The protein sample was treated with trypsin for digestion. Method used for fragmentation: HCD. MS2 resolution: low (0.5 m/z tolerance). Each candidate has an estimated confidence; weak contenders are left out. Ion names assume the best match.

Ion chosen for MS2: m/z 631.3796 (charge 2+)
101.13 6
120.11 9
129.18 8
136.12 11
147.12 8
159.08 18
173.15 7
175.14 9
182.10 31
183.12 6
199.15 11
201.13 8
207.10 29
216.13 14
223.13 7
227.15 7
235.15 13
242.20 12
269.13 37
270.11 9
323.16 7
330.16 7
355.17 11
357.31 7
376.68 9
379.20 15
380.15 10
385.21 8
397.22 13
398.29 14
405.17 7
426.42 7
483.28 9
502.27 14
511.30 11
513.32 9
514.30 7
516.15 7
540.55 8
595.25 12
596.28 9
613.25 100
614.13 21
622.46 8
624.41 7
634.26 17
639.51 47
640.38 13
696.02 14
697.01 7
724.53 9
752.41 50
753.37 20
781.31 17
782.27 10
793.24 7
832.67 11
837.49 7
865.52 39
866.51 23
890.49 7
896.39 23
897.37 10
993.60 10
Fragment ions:
182.10: y1 +Y
269.13: y2 +S
397.22: y3 +Q
398.29: b4
511.30: b5 +L
639.51: b6 +Q
752.41: b7 +L
865.52: b8 +I
993.60: b9 +Q
379.20: y3-H2O
101.13: a1
724.53: a7
136.12: imm Y
640.38: b6 isotope
753.37: b7 isotope
866.51: b8 isotope
Best candidate: KGLVLQLIQSY
Match confidence: 99%
Theoretical neutral mass: 1260.7442 Da
Mass error: +0.4 ppm
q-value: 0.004
Precursor neutral mass: 1260.745 Da